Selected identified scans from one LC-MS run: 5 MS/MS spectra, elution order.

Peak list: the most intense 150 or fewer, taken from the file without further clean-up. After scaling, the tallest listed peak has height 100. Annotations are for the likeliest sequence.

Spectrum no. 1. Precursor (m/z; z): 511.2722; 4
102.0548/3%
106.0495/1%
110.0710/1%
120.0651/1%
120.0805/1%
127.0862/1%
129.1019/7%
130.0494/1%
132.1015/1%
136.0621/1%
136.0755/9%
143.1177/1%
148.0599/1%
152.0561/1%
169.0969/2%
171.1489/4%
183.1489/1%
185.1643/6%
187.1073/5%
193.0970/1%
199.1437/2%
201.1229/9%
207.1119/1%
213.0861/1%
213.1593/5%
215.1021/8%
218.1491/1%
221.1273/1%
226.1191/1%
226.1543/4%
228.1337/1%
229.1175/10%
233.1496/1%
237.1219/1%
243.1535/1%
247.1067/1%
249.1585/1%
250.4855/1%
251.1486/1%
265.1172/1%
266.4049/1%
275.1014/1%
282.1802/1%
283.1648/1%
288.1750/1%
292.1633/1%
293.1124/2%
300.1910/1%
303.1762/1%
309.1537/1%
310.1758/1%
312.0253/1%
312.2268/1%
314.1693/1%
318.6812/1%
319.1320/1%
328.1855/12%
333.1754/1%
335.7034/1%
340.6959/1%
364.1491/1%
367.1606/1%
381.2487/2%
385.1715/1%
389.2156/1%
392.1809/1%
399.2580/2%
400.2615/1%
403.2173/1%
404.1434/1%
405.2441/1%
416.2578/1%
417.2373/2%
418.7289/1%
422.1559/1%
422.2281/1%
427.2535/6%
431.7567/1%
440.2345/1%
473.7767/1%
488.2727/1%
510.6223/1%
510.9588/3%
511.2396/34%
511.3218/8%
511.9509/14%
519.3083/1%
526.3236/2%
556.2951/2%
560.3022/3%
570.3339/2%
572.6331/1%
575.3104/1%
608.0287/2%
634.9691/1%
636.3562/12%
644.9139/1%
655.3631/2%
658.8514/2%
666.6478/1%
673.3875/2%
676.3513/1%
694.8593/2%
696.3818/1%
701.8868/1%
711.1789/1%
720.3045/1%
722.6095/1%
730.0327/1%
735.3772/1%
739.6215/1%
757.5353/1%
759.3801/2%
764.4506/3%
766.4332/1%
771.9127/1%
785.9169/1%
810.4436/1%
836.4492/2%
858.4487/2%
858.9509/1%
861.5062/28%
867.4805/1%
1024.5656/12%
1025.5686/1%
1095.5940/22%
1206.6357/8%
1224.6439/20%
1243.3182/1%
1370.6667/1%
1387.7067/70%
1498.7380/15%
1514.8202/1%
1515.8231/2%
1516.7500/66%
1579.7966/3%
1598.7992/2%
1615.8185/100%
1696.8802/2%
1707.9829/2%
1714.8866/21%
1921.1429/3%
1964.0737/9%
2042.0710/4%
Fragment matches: 303.1762 is y2 +RQ, 440.2345 is y3 +H, 636.3562 is y5 +PV, 318.6812 is y5²⁺, 764.4506 is y6 +K, 861.5062 is y7 +P, 1024.5656 is y8 +Y, 1095.5940 is y9 +A, 1224.6439 is y10 +E, 1387.7067 is y11 +Y, 1516.7500 is y12 +E, 1615.8185 is y13 +V, 1714.8866 is y14 +V, 215.1021 is b2 +VD, 328.1855 is b3 +L, 427.2535 is b4 +V, 526.3236 is b5 +V, 655.3631 is b6 +E, 130.0494 is y1-NH3, 422.2281 is y3-H2O, 1206.6357 is y10-H2O, 1498.7380 is y12-H2O, 1598.7992 is y13-NH3, 1696.8802 is y14-H2O, 310.1758 is b3-H2O, 694.8593 is b12-H2O²⁺, 187.1073 is a2, 300.1910 is a3, 399.2580 is a4, 2042.0710 is prec, 171.1489 is int(VV-CO), 185.1643 is int(LV-CO), 199.1437 is int(VV), 201.1229 is int(DL-CO), 213.1593 is int(LV), 226.1543 is int(PK), 229.1175 is int(DL), 265.1172 is int(EY-CO), 275.1014 is int(EY-H2O), 293.1124 is int(EY), 312.2268 is int(LVV), 364.1491 is int(YEA), 389.2156 is int(YPK), 392.1809 is int(VEY), 404.1434 is int(EYE-H2O), 422.1559 is int(EYE), 102.0548 is Imm-E, 110.0710 is Imm-H, 136.0755 is Imm-Y, 400.2615 is a4 iso1, 1025.5686 is y8 iso1
Top hit: VDLVVEYEAYPKPVHRQ, probability 99%
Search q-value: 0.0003 | Residues the ladder does not order: V1-D2, P13-V14, R16-Q17

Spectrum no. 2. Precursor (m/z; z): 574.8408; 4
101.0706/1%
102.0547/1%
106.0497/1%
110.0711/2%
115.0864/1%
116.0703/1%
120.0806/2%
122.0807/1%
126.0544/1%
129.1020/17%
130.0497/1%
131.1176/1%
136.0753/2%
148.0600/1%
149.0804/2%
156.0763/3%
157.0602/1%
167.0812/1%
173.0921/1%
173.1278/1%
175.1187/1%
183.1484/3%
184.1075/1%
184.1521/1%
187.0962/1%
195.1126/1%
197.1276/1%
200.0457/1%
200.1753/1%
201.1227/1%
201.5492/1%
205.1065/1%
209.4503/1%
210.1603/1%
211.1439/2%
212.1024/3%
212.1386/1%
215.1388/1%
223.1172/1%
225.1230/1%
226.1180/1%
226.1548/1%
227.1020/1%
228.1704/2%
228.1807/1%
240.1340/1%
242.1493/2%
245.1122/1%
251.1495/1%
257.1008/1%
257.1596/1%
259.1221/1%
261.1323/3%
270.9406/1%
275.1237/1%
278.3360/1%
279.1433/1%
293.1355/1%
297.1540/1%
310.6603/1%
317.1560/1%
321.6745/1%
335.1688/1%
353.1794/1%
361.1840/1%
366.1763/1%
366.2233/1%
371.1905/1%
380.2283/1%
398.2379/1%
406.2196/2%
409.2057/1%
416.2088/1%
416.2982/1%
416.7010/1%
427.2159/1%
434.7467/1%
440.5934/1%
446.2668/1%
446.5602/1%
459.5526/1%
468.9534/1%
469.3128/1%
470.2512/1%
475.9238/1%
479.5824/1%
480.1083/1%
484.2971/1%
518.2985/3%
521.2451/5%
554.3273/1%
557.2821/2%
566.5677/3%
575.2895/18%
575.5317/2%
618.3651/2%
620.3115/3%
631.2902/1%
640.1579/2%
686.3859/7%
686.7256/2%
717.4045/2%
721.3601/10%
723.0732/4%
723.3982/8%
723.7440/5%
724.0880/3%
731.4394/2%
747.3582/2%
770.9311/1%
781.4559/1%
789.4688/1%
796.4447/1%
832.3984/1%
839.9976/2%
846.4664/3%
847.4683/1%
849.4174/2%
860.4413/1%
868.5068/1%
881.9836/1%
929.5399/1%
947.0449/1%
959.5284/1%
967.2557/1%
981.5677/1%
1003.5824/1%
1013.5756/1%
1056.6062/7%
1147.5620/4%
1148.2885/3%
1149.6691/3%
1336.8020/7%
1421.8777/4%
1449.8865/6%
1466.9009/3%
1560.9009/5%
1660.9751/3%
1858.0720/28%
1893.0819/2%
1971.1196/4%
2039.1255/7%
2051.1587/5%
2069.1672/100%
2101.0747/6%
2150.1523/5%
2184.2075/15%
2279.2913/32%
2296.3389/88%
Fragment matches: 175.1187 is y1 +R, 416.2982 is y3 +LK, 731.4394 is y6 +LSD, 366.2233 is y6²⁺, 846.4664 is y7 +D, 1056.6062 is y9 +PI, 1560.9009 is y13, 1858.0720 is y16 +PSL, 929.5399 is y16²⁺, 2069.1672 is y18 +PN, 228.1704 is b2 +KV, 484.2971 is b13³⁺, 839.9976 is b15²⁺ +DL, 257.1596 is y4-H2O²⁺, 2051.1587 is y18-H2O, 210.1603 is b2-H2O, 211.1439 is b2-NH3, 1660.9751 is b15-H2O, 200.1753 is a2, 2296.3389 is prec, 120.0806 is Imm-F, 847.4683 is y7 iso1
Top hit: KVPNPSLKTFKPIDLSDLKR, probability 90%
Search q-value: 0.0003 | Protein's organism: Bos taurus | Residues the ladder does not order: K1-V2, P3-N4, P5-L7, K8-K11, P12-I13, S16-D17, L18-K19
Looks chimeric with: IQEKLQQLKVQIQTVDIHH [z=4] - 156.0763 is y1, 242.1493 is b2, 293.1355 is y2, 371.1905 is b3, 406.2196 is y3, 521.2451 is y4, 620.3115 is y5, 721.3601 is y6, 849.4174 is y7, 981.5677 is b8, 1893.0819 is b16

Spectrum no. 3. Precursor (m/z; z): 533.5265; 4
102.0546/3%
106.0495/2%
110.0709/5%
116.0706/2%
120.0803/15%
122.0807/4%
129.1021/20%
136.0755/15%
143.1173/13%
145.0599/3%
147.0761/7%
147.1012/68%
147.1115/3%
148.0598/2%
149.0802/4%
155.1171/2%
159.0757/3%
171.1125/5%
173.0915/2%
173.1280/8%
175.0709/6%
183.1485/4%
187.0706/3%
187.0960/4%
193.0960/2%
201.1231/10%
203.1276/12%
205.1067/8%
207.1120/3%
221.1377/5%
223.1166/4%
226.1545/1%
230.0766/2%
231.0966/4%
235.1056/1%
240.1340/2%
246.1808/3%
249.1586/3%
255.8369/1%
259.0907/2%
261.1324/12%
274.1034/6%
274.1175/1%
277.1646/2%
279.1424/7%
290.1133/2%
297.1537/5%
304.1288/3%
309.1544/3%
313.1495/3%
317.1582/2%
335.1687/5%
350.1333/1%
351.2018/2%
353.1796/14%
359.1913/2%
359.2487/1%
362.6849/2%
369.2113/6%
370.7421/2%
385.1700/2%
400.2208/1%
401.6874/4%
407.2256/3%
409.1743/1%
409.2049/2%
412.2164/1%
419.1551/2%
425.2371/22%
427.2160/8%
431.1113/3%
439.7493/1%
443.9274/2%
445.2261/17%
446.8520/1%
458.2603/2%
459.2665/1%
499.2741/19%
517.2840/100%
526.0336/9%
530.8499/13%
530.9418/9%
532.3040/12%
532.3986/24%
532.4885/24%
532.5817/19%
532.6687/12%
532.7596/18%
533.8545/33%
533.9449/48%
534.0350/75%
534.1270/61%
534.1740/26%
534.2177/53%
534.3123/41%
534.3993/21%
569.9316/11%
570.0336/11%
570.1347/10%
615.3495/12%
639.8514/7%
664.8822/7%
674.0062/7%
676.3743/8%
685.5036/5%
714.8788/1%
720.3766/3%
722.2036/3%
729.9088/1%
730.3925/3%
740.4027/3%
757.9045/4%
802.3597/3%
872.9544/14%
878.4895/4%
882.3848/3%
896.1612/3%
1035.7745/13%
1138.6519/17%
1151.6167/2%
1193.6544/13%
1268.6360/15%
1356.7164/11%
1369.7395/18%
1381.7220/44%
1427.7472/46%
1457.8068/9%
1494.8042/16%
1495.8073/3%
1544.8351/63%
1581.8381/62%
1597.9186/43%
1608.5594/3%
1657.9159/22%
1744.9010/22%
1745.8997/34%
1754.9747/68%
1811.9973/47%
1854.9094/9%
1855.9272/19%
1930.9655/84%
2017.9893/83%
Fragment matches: 231.0966 is y2 +PD, 359.1913 is y3 +K, 313.1495 is y5²⁺ +HE, 362.6849 is y6²⁺ +V, 412.2164 is y7²⁺ +V, 1268.6360 is y11, 1381.7220 is y12 +I, 1494.8042 is y13 +I, 1581.8381 is y14 +S, 1744.9010 is y15 +Y, 872.9544 is y15²⁺, 1930.9655 is y17 +GE, 2017.9893 is y18 +S, 201.1231 is b2 +LS, 1855.9272 is y16-H2O, 240.1340 is b3-H2O, 173.1280 is a2, 274.1034 is int(SGE), 350.1333 is int(GEY), 102.0546 is Imm-E, 110.0709 is Imm-H, 136.0755 is Imm-Y, 1495.8073 is y13 iso1, 1745.8997 is y15 iso1
Top hit: LSGEYSIIGRTMVVHEKPD, probability 99%
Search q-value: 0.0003 | Residues the ladder does not order: G3-E4, G9-M12, H15-E16, P18-D19

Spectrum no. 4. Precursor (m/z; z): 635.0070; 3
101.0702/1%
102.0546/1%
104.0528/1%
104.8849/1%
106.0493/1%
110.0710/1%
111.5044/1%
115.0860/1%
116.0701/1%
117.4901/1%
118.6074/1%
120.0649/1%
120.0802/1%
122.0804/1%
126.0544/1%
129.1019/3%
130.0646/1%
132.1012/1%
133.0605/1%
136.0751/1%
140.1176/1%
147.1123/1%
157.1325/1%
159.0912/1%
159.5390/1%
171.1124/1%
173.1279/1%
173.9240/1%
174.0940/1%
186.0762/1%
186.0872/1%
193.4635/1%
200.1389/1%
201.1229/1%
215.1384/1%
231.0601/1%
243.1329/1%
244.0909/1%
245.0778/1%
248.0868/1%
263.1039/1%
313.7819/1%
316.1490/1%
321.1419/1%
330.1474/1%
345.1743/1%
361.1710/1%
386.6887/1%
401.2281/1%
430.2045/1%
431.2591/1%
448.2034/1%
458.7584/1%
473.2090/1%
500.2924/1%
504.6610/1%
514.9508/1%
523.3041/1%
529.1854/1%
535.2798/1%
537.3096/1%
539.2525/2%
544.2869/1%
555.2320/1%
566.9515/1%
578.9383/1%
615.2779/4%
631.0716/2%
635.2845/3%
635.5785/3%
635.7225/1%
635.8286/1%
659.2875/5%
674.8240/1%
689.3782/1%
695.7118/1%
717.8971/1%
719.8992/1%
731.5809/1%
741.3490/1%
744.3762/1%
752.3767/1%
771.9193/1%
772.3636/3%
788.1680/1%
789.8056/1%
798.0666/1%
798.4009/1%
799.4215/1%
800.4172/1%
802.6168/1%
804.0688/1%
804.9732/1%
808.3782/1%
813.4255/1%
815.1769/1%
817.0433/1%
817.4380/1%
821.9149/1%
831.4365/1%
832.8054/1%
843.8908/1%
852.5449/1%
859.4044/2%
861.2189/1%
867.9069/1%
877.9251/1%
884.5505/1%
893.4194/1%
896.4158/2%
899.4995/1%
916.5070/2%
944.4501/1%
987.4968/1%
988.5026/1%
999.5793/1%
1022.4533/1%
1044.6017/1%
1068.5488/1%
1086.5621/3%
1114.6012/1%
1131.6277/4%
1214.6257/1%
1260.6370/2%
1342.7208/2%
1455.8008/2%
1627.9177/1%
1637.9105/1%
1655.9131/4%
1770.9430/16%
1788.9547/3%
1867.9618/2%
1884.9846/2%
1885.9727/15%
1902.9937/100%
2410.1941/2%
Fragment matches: 133.0605 is y1 +N, 248.0868 is y2 +D, 361.1710 is y3 +L, 448.2034 is y4 +S, 689.3782 is y6 +KL, 817.4380 is y7 +Q, 916.5070 is y8 +V, 458.7584 is y8²⁺, 1044.6017 is y9 +K, 1131.6277 is y10 +S, 473.2090 is b4, 659.2875 is b5 +W, 330.1474 is b5²⁺, 772.3636 is b6 +I, 386.6887 is b6²⁺, 859.4044 is b7 +S, 430.2045 is b7²⁺, 987.4968 is b8 +K, 1086.5621 is b9 +V, 1214.6257 is b10 +Q, 1342.7208 is b11 +K, 1455.8008 is b12 +L, 771.9193 is b13²⁺ +S, 1655.9131 is b14 +L, 1770.9430 is b15 +D, 231.0601 is y2-NH3, 799.4215 is y7-H2O, 800.4172 is y7-NH3, 1114.6012 is y10-NH3, 321.1419 is b5-H2O²⁺, 1068.5488 is b9-H2O, 535.2798 is b9-NH3²⁺, 719.8992 is b12-NH3²⁺, 1637.9105 is b14-H2O, 744.3762 is a6, 1627.9177 is a14, 1902.9937 is prec, 316.1490 is int(SLD), 101.0702 is Imm-Q, 159.0912 is Imm-W, 988.5026 is b8 iso1
Top hit: RDSNWISKVQKLSLDN, probability 99%
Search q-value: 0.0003 | Protein's organism: Bos taurus | Residues the ladder does not order: R1-N4

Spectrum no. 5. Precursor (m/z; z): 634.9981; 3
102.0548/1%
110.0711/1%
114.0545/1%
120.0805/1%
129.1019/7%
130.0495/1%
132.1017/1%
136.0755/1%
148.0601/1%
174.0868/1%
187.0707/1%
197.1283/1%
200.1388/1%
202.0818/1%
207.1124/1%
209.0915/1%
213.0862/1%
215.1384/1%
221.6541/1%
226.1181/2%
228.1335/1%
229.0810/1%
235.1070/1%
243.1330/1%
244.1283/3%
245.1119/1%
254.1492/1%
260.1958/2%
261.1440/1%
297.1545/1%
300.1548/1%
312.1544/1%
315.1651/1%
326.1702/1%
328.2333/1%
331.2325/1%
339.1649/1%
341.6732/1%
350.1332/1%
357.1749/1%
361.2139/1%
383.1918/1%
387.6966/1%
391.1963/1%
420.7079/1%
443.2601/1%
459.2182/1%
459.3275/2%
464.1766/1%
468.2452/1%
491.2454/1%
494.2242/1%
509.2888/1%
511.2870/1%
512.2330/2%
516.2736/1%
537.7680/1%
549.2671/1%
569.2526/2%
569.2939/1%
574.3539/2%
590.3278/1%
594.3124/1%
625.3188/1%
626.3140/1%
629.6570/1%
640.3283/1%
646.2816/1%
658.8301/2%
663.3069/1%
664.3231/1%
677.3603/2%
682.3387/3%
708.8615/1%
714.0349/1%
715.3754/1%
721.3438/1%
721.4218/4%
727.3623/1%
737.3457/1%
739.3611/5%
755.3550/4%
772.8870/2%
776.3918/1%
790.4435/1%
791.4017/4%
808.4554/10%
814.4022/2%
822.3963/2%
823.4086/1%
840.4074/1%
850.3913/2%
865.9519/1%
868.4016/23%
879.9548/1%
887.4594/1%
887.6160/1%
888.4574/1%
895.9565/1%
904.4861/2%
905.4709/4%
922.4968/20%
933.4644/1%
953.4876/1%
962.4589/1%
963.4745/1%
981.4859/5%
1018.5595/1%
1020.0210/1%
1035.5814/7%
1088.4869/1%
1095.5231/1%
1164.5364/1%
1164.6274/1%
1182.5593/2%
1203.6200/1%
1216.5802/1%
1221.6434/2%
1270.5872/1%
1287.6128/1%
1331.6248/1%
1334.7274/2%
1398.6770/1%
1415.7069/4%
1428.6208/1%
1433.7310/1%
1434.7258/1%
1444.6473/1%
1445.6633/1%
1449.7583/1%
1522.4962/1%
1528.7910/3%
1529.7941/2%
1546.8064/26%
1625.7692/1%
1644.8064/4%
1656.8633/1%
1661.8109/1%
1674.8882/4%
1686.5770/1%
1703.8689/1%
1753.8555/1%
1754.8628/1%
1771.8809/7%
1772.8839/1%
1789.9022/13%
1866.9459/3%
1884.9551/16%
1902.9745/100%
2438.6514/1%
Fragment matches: 132.1017 is y1 +L, 260.1958 is y2 +K, 331.2325 is y3 +A, 459.3275 is y4 +K, 574.3539 is y5 +D, 721.4218 is y6 +F, 361.2139 is y6²⁺, 808.4554 is y7 +S, 922.4968 is y8 +N, 1035.5814 is y9 +I, 1164.6274 is y10 +E, 1221.6434 is y11 +G, 1334.7274 is y12 +L, 1449.7583 is y13 +D, 1546.8064 is y14 +P, 516.2736 is y14³⁺, 1674.8882 is y15 +K, 114.0545 is b1 +[Acetyl]-A, 229.0810 is b2 +D, 357.1749 is b3 +K, 569.2526 is b5 +PD, 682.3387 is b6 +L, 341.6732 is b6²⁺, 739.3611 is b7 +G, 868.4016 is b8 +E, 981.4859 is b9 +I, 491.2454 is b9²⁺, 1095.5231 is b10 +N, 1182.5593 is b11 +S, 1444.6473 is b13 +FD, 822.3963 is b15²⁺ +KA, 1771.8809 is b16 +K, 221.6541 is y4-NH3²⁺, 790.4435 is y7-H2O, 904.4861 is y8-H2O, 905.4709 is y8-NH3, 1018.5595 is y9-NH3, 509.2888 is y9-H2O²⁺, 1528.7910 is y14-H2O, 339.1649 is b3-H2O, 664.3231 is b6-H2O, 721.3438 is b7-H2O, 850.3913 is b8-H2O, 963.4745 is b9-H2O, 1625.7692 is b15-H2O, 1753.8555 is b16-H2O, 840.4074 is a8, 953.4876 is a9, 1902.9745 is prec, 174.0868 is int(NS-CO), 187.0707 is int(GE), 200.1388 is int(KA), 202.0818 is int(NS), 207.1124 is int(SF-CO), 213.0862 is int(PD), 215.1384 is int(EI-CO), 228.1335 is int(IN), 235.1070 is int(SF), 243.1330 is int(EI), 244.1283 is int(DK), 297.1545 is int(INS-H2O), 300.1548 is int(LGE), 315.1651 is int(INS), 326.1702 is int(PDL), 328.2333 is int(KAK), 350.1332 is int(SFD), 383.1918 is int(PDLG), 391.1963 is int(FDK), 443.2601 is int(DKAK), 464.1766 is int(NSFD), 512.2330 is int(PDLGE), 625.3188 is int(PDLGEI), 102.0548 is Imm-E, 120.0805 is Imm-F, 1529.7941 is y14-H2O iso1, 1754.8628 is b16-H2O iso1, 1772.8839 is b16 iso1
Top hit: [Acetyl]-ADKPDLGEINSFDKAKL, probability 99%
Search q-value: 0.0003 | Protein's organism: Bos taurus | Residues the ladder does not order: none

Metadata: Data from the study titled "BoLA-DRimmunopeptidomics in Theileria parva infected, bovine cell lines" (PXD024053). The origin of the sample is Bos taurus. Immunopeptidomics of Theileria parva-infected bovine lymphocyte cell lines with defined BoLA genotypes, to identify parasite peptides presented by BoLA-I and BoLA-DR as candidate T-cell antigens. These runs hold BoLA-DR (ILA-21) eluted peptides from individual cell lines, split into pooled odd and even HPLC fractions. No protease step here; the peptides were measured undigested.